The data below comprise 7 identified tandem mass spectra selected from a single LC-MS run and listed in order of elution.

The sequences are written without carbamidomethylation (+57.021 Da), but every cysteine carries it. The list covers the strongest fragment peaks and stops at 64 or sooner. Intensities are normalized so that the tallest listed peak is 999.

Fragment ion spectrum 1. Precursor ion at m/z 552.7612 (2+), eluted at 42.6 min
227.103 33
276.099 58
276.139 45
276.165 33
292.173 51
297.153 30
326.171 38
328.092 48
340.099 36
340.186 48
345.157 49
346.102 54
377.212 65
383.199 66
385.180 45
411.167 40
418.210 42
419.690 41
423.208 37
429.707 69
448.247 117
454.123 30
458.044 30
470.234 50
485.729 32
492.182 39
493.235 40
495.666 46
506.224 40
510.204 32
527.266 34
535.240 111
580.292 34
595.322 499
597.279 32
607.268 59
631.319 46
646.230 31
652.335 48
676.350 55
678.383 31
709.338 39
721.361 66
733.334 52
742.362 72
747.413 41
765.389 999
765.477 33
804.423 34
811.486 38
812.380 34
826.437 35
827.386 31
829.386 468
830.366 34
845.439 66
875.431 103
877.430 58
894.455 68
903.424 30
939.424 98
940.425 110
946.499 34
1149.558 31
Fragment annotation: 276.165 [y2], 377.212 [y3], 448.247 [y4], 595.322 [y5], 742.362 [y6], 829.386 [y7], 276.139 [b2], 510.204 [b4], 765.389 [y7-CH4SO], 939.424 [y8-H2O], 940.425 [y8-NH3], 345.157 [b3-H2O], 492.182 [b4-H2O]
Top hit: FQSM(ox)FATTR (0.99)
Modifications: oxidation on M4 | Mass error: +0.8 ppm | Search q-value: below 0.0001 | Precursor neutral mass: 1103.508 Da

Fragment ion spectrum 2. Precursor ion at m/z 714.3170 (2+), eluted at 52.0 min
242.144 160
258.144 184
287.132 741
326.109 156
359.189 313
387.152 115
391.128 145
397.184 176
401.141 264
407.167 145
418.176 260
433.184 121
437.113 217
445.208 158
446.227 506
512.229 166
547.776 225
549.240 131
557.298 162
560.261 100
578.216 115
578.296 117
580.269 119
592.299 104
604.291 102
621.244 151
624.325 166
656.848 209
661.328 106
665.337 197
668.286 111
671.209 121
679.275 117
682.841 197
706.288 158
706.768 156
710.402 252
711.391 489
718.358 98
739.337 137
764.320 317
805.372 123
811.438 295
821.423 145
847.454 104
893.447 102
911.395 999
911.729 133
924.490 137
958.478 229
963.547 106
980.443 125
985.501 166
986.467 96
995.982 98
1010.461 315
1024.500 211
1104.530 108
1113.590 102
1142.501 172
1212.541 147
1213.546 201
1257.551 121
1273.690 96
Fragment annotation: 359.189 [y3], 446.227 [y4], 604.291 [y6], 764.320 [y7], 911.395 [y8], 1010.461 [y9], 1212.541 [y11], 287.132 [b3], 418.176 [b4], 401.141 [b4-NH3], 387.152 [int. SSPD], 1213.546 [y11 isotope]
Top hit: SQAMVFCASSPDK (0.99)
Modifications: only the fixed ones | Mass error: -1.8 ppm | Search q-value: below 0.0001 | Precursor neutral mass: 1426.619 Da

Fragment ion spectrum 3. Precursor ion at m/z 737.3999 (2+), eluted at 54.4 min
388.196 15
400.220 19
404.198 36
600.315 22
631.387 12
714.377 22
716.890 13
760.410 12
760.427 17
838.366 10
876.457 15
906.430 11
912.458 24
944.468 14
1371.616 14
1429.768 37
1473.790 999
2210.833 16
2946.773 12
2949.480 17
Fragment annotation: 631.387 [y5], 760.427 [y6], 714.377 [b6], 944.468 [b8], 400.220 [y3-NH3], 1473.790 [prec]
Top hit: VRETIDETIIER (0.90)
Modifications: none | Mass error: +1.2 ppm | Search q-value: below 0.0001 | Precursor neutral mass: 1472.785 Da

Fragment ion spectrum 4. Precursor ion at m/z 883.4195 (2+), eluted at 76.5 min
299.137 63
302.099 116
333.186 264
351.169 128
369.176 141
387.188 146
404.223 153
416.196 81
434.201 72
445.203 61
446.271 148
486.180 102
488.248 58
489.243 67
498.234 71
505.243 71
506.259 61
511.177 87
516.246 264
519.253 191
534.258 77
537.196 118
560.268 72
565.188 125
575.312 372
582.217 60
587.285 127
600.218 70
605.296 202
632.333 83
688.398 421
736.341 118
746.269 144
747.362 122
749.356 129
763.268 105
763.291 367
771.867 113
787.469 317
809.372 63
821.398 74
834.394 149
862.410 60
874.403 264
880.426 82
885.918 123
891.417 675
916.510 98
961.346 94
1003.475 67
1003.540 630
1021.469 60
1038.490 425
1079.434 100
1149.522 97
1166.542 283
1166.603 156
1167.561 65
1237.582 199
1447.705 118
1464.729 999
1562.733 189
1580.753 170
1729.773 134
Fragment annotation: 333.186 [y3], 446.271 [y4], 575.312 [y5], 688.398 [y6], 787.469 [y7], 916.510 [y8], 1003.540 [y9], 1166.603 [y10], 1464.729 [y13], 302.099 [b3], 486.180 [b5], 600.218 [b6], 763.291 [b7], 1447.705 [y13-NH3], 1562.733 [y14-NH3], 582.217 [b6-H2O], 746.269 [b7-NH3], 961.346 [b9-H2O], 874.403 [prec-H2O++], 299.137 [int. PSN]
Top hit: ADDPSNYSEVIELASR (0.99)
Modifications: none | Mass error: +4.4 ppm | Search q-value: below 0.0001 | Precursor neutral mass: 1764.824 Da

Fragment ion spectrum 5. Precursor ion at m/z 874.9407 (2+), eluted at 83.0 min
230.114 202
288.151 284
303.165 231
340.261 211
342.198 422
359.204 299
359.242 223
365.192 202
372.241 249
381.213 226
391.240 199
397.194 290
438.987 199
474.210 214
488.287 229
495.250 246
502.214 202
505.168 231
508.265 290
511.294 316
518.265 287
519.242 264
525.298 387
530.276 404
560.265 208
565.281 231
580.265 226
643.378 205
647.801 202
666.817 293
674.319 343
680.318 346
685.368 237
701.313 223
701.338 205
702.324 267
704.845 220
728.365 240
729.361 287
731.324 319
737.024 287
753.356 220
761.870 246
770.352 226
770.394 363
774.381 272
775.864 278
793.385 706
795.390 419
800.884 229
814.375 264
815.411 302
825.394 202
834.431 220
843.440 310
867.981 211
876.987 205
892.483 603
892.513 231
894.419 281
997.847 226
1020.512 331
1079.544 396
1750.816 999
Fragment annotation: 793.385 [y7], 1020.512 [y10], 647.801 [y13++], 342.198 [b3], 729.361 [b7], 530.276 [y11-H2O++], 825.394 [b9-H2O]
Top hit: ILDIGCGGGILSESMAR (0.90)
Modifications: only the fixed ones | Mass error: +4.1 ppm | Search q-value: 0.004 | Precursor neutral mass: 1747.867 Da

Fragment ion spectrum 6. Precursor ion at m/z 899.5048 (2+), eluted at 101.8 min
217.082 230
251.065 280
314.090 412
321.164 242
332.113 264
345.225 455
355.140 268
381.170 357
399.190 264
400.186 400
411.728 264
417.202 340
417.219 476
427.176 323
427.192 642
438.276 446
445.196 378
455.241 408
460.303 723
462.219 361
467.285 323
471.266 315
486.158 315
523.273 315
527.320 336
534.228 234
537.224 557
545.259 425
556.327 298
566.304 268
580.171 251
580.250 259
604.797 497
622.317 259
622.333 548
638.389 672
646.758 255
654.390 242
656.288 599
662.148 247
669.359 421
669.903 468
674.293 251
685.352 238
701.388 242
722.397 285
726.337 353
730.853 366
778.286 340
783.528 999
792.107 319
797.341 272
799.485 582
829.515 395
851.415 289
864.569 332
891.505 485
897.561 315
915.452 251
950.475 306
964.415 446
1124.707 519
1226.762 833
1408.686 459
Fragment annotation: 783.528 [y7], 897.561 [y8], 1124.707 [y10], 332.113 [b3], 445.196 [b4], 674.293 [b6], 427.176 [b4-H2O], 656.288 [b6-H2O], 1408.686 [b13-NH3], 217.082 [a2]
Top hit: EDSLQTNLNPLLSLIK (0.90)
Modifications: none | Mass error: +3.7 ppm | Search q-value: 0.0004 | Precursor neutral mass: 1796.995 Da

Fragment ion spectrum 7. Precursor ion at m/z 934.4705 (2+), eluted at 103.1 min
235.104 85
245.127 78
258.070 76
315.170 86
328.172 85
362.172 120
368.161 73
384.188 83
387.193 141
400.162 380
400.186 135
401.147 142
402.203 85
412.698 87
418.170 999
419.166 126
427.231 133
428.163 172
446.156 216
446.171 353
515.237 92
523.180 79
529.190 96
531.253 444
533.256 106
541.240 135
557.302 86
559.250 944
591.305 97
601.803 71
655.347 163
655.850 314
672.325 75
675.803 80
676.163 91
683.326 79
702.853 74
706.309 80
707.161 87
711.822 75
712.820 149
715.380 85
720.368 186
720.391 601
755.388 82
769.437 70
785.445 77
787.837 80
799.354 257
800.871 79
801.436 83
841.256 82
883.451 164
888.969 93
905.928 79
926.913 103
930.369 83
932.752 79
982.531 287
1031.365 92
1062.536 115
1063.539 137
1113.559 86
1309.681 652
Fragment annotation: 720.391 [y6], 883.451 [y7], 982.531 [y8], 1113.559 [y9], 1309.681 [y11], 655.347 [y11++], 446.171 [b4], 559.250 [b5], 428.163 [b4-H2O], 541.240 [b5-H2O], 418.170 [a4], 531.253 [a5]
Top hit: SDGWIPVMVYPFIDTK (0.90)
Modifications: none | Mass error: +2.1 ppm | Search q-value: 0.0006 | Precursor neutral mass: 1866.926 Da

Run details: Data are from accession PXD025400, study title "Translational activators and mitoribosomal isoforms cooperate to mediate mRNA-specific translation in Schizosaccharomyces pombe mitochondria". Biological source: Schizosaccharomyces pombe 927. The study identifies translational activators (Cbp7, Cbp8) and partners controlling Cytb and Cox1 synthesis in fission yeast mitochondria. cMyc-tagged Cbp7, Mrh5 and Ppr4 were immunoprecipitated from mitochondrial extracts, with an untagged wild type as control, and co-purifying proteins were identified by LC-MS/MS. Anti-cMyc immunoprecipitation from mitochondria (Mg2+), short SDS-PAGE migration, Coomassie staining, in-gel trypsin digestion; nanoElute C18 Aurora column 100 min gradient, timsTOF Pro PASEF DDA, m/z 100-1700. Recorded for this sample: material: mitochondria; extract: anti-cMyc immunoprecipitate. Digestion: trypsin. Spectrometer: timsTOF Pro.